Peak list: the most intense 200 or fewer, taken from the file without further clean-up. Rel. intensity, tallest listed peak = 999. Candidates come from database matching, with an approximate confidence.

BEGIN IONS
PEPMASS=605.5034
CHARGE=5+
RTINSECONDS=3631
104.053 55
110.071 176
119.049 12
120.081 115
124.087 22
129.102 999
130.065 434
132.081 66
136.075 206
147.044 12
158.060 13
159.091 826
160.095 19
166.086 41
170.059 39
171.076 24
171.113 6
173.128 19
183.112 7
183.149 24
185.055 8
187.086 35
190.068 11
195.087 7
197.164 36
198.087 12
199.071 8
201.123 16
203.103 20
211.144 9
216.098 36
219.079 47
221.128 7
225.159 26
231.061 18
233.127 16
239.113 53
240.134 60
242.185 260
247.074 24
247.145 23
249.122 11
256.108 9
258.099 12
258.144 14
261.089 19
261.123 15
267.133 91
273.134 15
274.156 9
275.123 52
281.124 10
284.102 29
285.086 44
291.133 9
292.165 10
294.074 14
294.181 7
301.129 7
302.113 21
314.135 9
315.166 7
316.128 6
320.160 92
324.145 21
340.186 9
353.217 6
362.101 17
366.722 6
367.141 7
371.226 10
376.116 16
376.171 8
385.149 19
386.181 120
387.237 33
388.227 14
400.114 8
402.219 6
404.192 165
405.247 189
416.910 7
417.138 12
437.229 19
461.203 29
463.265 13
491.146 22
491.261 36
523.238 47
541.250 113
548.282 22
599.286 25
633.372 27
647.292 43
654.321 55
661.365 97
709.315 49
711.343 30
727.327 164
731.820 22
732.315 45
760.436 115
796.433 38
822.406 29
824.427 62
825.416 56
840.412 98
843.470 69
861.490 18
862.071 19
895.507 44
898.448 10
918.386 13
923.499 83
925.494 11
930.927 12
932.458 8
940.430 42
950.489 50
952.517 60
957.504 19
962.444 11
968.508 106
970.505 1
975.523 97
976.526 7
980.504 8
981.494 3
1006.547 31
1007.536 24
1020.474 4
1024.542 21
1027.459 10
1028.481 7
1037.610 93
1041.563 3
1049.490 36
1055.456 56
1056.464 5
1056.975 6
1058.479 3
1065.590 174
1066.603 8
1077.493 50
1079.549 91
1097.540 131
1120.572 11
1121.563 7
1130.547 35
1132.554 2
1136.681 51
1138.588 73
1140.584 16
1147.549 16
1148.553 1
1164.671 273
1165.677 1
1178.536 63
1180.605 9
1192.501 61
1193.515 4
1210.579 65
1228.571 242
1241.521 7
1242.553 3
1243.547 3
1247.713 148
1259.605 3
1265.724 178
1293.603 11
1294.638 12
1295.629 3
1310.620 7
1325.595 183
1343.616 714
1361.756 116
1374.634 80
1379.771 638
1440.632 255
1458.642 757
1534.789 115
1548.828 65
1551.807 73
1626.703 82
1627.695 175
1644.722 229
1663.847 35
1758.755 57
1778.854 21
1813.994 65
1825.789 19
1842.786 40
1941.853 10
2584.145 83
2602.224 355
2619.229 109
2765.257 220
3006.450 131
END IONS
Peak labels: 166.086 is y1 +F, 267.133 is y2 +T, 404.192 is y3 +H, 541.250 is y4 +H, 727.327 is y5 +W, 840.412 is y6 +I, 968.508 is y7 +K, 1097.540 is y8 +E, 1343.616 is y10 +DM, 1458.642 is y11 +D, 1644.722 is y12 +W, 1758.755 is y13 +N, 2619.229 is y21, 242.185 is b2 +LK, 405.247 is b3 +Y, 1164.671 is b10, 1265.724 is b11 +T, 1379.771 is b12 +N, 898.448 is b15^2+ +WDD, 249.122 is y2-H2O, 386.181 is y3-H2O, 523.238 is y4-H2O, 709.315 is y5-H2O, 822.406 is y6-H2O, 950.489 is y7-H2O, 1079.549 is y8-H2O, 1210.579 is y9-H2O, 1325.595 is y10-H2O, 1440.632 is y11-H2O, 1626.703 is y12-H2O, 1627.695 is y12-NH3, 1842.786 is y14-NH3, 2602.224 is y21-NH3, 2765.257 is y22-NH3, 225.159 is b2-NH3, 387.237 is b3-H2O, 388.227 is b3-NH3, 1247.713 is b11-H2O, 1361.756 is b12-H2O, 1548.828 is b13-NH3, 1663.847 is b14-NH3, 1778.854 is b15-NH3, 1136.681 is a10, 171.113 is GI internal, 183.149 is PI-CO internal, 195.087 is HG internal, 198.087 is TN-H2O internal, 211.144 is PI internal, 216.098 is TN internal, 219.079 is DM-CO internal, 231.061 is DD internal, 233.127 is YP-CO internal, 239.113 is HT internal, 240.134 is EK-H2O internal, 247.074 is DM internal, 258.144 is EK internal, 261.089 is ME internal, 261.123 is YP internal, 273.134 is NW-CO internal, 275.123 is HH internal, 292.165 is KY internal, 301.129 is NW internal, 302.113 is WD internal, 324.145 is WH internal, 340.186 is PIE internal, 353.217 is EKI-H2O internal, 362.101 is DDM internal, 371.226 is EKI internal, 376.116 is DME internal, 376.171 is HHT internal, 417.138 is WDD internal, 437.229 is IWH internal, 461.203 is WHH internal, 104.053 is M immonium, 110.071 is H immonium, 120.081 is F immonium, 136.075 is Y immonium, 159.091 is W immonium, 160.095 is W immonium isotope, 1165.677 is b10 isotope
Best hit: LKYPIEHGIITNWDDMEKIWHHTF, probability 99%
Formula: C142H203N35O37S
Theoretical neutral mass: 3022.4800 Da
Explained intensity: 63%
Bonds covered: 16 of 23
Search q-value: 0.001
Observed mass: 3022.481 Da
Order taken from the database: L1-K2, P4-I10

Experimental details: The sample was prepared from Mus musculus. Experimental condition: extract: 80% acetonitrile supernatant, HLB solid phase extraction, reduced and alkylated peptides. The peptides under study were measured in the absence of a protease digestion step. Spectra were acquired on Q Exactive.